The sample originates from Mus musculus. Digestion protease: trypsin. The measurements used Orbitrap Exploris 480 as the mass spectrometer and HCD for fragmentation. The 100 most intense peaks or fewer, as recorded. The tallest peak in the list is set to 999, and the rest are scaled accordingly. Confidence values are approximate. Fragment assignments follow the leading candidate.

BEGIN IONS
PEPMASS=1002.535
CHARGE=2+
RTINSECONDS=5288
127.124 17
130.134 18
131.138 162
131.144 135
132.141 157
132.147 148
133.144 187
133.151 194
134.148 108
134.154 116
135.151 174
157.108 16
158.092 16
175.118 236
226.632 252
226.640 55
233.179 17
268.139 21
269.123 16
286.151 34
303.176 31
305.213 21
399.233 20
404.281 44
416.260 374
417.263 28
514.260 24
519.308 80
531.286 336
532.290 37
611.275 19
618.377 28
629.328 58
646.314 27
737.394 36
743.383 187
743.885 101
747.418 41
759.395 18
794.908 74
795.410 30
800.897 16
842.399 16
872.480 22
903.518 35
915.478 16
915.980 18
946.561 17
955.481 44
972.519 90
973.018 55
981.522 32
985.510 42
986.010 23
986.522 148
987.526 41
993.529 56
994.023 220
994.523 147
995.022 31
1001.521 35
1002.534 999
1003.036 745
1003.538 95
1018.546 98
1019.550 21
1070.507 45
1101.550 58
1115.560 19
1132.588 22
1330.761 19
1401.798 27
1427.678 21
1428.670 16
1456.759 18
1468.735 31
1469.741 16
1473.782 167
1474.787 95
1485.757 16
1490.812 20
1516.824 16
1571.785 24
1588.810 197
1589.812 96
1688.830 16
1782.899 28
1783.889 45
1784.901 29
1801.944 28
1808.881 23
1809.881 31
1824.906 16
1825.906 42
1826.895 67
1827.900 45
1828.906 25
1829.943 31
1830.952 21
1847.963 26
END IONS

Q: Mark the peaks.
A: 127.124 reporter ion, 130.134 reporter ion, 131.138 reporter ion, 131.144 reporter ion, 132.141 reporter ion, 132.147 reporter ion, 133.144 reporter ion, 133.151 reporter ion, 134.148 reporter ion, 134.154 reporter ion, 135.151 reporter ion, 157.108 y1-H2O, 158.092 y1-NH3, 175.118 y1, 286.151 y2-NH3, 303.176 y2, 305.213 cleaved tag, 399.233 y3-NH3, 404.281 b1, 416.260 y3, 417.263 y3 13C, 514.260 y4-NH3, 519.308 b2, 531.286 y4, 532.290 y4 13C, 618.377 b3, 629.328 y10++, 646.314 y5, 737.394 b10++, 743.383 y12++, 743.885 y12++ 13C, 747.418 b4, 759.395 y6, 794.908 b11++, 795.410 b11++ 13C, 800.897 y13++, 872.480 y7, 903.518 b5, 915.478 b13++, 915.980 b13++ 13C, 986.522 y8, 987.526 y8 13C, 993.529 prec-H2O++, 994.023 prec-NH3++, 994.523 prec-NH3++ 13C, 995.022 prec-NH3++ 13C2, 1002.534 prec++, 1003.036 prec++ 13C, 1003.538 prec++ 13C2, 1018.546 b6, 1019.550 b6 13C, 1101.550 y9, 1115.560 b7-NH3, 1132.588 b7, 1456.759 b10-NH3, 1468.735 y12-NH3, 1469.741 y12-NH3 13C, 1473.782 b10, 1474.787 b10 13C, 1485.757 y12, 1571.785 b11-NH3, 1588.810 b11, 1589.812 b11 13C, 1801.944 a13, 1829.943 b13, 1830.952 b13 13C

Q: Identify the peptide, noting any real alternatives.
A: (tmtpro)-VDVERDNLIDDLQR (prob. 99%)

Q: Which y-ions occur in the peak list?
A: y1, y2, y3, y4, y5, y6, y7, y8, y9, y10, y12 and y13.

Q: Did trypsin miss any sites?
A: 1; cleavage was missed after R5.

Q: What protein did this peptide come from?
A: Desmin (Des, P31001), residues 175 to 188.

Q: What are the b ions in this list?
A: b1, b2, b3, b4, b5, b6, b7, b10, b11 and b13.